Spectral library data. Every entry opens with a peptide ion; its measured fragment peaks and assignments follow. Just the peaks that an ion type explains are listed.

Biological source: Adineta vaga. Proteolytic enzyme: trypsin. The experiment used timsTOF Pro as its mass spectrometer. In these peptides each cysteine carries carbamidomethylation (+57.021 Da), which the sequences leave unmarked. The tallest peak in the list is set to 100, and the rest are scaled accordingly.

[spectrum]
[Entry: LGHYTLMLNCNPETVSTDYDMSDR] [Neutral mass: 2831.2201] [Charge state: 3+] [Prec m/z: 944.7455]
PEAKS
377.179 [15] [y_3]  508.218 [15] [y_4]  602.283 [18] [b_10++]  623.243 [17] [y_5]  659.310 [39] [b_11++]  685.372 [19] [b_6]  758.319 [56] [y_13++]  763.840 [17] [b_13-NH3++]  772.355 [48] [b_13++]  786.306 [30] [y_6]
813.880 [32] [b_14-H2O++]  814.374 [38] [b_14-NH3++]  816.407 [19] [b_7]  822.874 [13] [b_14++]  823.378 [17] [b_14++ M+1]  863.410 [37] [b_15-H2O++]  863.908 [45] [b_15-NH3++]  872.409 [30] [b_15++]  895.353 [13] [y_15++]  901.339 [41] [y_7]
907.418 [12] [b_16-NH3++]  929.491 [38] [b_8]  938.735 [14] [p-H2O+++]  1002.380 [38] [y_8]  1089.413 [100] [y_9]  1188.485 [33] [y_10]  1317.596 [23] [b_11]
Estimated confidence: 99%

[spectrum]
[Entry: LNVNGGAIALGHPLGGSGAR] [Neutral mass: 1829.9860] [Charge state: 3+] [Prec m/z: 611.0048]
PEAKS
228.135 [8] [b_2]  327.203 [6] [b_3]  511.282 [9] [y_11++]  546.799 [13] [y_12++]  603.344 [11] [y_13++]  603.844 [11] [y_13++ M+1]  617.334 [8] [y_7]  638.866 [6] [y_14++]  639.363 [9] [y_14++ M+1]  667.373 [11] [y_15++]
695.881 [24] [y_16++]  697.362 [10] [y_8-NH3]  714.389 [100] [y_8]  752.904 [40] [y_17++]  802.434 [18] [y_18++]  851.446 [20] [y_9]  908.467 [44] [y_10]  1021.557 [13] [y_11]  1092.593 [12] [y_12]
Estimated confidence: 99%